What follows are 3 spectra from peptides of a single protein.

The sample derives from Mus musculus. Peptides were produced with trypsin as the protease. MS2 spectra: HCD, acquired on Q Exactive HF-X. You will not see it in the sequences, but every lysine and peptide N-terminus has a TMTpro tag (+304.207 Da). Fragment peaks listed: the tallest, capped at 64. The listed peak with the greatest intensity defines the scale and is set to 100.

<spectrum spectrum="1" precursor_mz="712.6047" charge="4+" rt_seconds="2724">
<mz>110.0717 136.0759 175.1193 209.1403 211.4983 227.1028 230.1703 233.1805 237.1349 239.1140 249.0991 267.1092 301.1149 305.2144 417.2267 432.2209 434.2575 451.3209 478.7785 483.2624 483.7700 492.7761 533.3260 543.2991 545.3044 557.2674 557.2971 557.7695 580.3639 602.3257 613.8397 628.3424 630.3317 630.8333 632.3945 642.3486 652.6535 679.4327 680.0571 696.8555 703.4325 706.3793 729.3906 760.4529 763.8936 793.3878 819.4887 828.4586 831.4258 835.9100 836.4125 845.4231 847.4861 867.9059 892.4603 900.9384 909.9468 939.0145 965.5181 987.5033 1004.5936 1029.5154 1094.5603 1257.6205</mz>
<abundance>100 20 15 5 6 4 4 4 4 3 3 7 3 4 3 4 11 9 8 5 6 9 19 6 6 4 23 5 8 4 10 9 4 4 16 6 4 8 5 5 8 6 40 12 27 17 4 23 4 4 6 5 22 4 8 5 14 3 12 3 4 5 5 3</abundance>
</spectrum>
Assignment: EVVAGSHELGQDYEHVTM[+15.9949]LQER, probability 0.99
Peak assignments: {"110.0717": "imm H", "136.0759": "imm Y", "175.1193": "y1", "209.1403": "internal HV-28", "237.1349": "internal HV", "239.1140": "internal HE-28", "249.0991": "internal HE-18", "267.1092": "internal HE", "301.1149": "internal GQD", "305.2144": "tag ion", "432.2209": "y3", "434.2575": "b1", "483.7700": "b7-18^2", "492.7761": "b7^2", "533.3260": "b2", "545.3044": "y4", "557.2971": "b8^2", "613.8397": "b9^2", "628.3424": "y5-64", "632.3945": "b3", "642.3486": "b10^2", "652.6535": "b15^3", "703.4325": "b4", "706.3793": "b11^2", "729.3906": "y6-64", "760.4529": "b5", "763.8936": "b12^2", "793.3878": "y6", "819.4887": "a6", "828.4586": "y7-64", "835.9100": "y14-64^2", "836.4125": "b13-18^2", "845.4231": "b13^2", "847.4861": "b6", "867.9059": "y14^2", "892.4603": "y7", "900.9384": "b14-18^2", "909.9468": "b14^2", "965.5181": "y8-64", "1029.5154": "y8", "1094.5603": "y9-64", "1257.6205": "y10-64"}

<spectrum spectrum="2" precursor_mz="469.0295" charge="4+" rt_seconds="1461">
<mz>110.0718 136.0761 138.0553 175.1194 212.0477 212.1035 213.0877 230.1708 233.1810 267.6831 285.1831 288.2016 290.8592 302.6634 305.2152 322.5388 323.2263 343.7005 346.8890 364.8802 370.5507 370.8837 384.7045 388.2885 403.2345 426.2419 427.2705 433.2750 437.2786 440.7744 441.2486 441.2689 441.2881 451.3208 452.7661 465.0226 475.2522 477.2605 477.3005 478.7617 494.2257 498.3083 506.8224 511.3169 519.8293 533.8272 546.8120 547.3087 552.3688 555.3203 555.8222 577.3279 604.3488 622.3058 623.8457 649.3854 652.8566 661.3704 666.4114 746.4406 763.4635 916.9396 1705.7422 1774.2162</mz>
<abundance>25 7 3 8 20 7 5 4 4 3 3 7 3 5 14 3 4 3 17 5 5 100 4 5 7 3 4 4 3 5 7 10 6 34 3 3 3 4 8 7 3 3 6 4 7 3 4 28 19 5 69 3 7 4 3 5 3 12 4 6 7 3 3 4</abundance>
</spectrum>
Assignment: RRPPSPDPNTK, probability 0.95
Peak assignments: {"212.1035": "internal PN", "213.0877": "internal PD", "267.6831": "y2-18^2", "305.2152": "tag ion", "370.8837": "b7^3", "403.2345": "b8^3", "440.7744": "b5-18^2", "441.2486": "b9^3", "441.2689": "b5-17^2", "451.3208": "y1", "494.2257": "internal PPSPD", "498.3083": "b6^2", "546.8120": "b7-18^2", "547.3087": "b7-17^2", "552.3688": "y2", "555.8222": "b7^2", "604.3488": "b8^2", "649.3854": "y3-17", "652.8566": "b9-17^2", "661.3704": "b9^2", "666.4114": "y3", "746.4406": "y4-17", "763.4635": "y4"}

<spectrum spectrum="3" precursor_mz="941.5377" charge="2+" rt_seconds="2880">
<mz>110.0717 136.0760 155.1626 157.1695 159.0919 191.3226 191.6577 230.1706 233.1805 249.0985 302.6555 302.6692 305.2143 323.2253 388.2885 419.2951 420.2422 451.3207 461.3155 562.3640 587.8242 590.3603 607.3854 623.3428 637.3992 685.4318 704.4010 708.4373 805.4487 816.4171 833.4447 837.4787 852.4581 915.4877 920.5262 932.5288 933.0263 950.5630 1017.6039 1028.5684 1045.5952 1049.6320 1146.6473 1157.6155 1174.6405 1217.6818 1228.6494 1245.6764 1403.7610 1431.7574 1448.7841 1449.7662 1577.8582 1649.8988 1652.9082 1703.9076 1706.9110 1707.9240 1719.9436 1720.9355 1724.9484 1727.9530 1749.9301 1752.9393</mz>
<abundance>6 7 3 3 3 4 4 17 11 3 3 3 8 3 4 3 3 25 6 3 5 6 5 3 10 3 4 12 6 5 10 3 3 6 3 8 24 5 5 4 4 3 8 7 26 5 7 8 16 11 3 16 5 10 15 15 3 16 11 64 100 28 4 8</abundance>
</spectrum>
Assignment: RENEVLEAWK, probability 0.99
Peak assignments: {"159.0919": "imm W", "305.2143": "tag ion", "451.3207": "y1", "461.3155": "b1", "562.3640": "a2", "587.8242": "b7^2", "590.3603": "b2", "623.3428": "b8^2", "637.3992": "y2", "704.4010": "b3", "708.4373": "y3", "805.4487": "a4", "816.4171": "b4-17", "833.4447": "b4", "837.4787": "y4", "915.4877": "b5-17", "933.0263": "precursor-17^2", "950.5630": "y5", "1017.6039": "a6", "1028.5684": "b6-17", "1045.5952": "b6", "1049.6320": "y6", "1146.6473": "a7", "1157.6155": "b7-17", "1174.6405": "b7", "1217.6818": "a8", "1228.6494": "b8-17", "1245.6764": "b8", "1403.7610": "y9-18", "1431.7574": "b9"}

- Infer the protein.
  Spectrin beta chain, non-erythrocytic 1 (Sptbn1, Q62261).